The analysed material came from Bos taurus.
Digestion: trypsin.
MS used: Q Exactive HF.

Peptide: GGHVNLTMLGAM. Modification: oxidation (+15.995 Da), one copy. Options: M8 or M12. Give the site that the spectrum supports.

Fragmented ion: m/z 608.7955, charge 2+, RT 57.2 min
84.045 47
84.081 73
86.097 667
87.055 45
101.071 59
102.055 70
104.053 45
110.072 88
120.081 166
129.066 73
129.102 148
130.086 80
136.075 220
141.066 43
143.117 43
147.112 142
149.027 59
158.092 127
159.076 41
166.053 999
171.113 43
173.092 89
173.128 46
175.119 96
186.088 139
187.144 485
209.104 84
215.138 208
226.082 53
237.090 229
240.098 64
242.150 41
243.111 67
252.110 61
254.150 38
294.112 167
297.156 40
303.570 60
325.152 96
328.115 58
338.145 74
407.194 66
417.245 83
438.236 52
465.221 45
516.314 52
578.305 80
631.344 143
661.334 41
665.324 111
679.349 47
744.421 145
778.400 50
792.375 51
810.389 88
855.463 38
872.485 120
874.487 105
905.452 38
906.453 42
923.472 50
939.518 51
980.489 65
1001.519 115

Checked against y(1) at 166.053, y(2) at 237.090 and y(3) at 294.112: M12 fits, no fit for M8. M12 is the modified position, so the peptide reads GGHVNLTMLGAM(+15.99).

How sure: 99%
Annotation: 86.097 is immonium L/I; 87.055 is a(2); 101.071 is internal GA-CO; 102.055 is y(1)-CH4SO; 104.053 is immonium M; 110.072 is immonium H; 129.066 is internal GA; 143.117 is internal LG-CO; 166.053 is y(1); 171.113 is internal LG; 173.092 is y(2)-CH4SO; 187.144 is internal LT-CO; 215.138 is internal LT; 237.090 is y(2); 242.150 is internal LGA; 252.110 is b(3); 294.112 is y(3); 407.194 is y(4); 465.221 is b(5); 578.305 is b(6); 661.334 is b(7)-H2O; 679.349 is b(7); 792.375 is b(8)-H2O; 810.389 is b(8); 905.452 is b(9)-H2O; 906.453 is b(9)-NH3; 923.472 is b(9); 980.489 is b(10)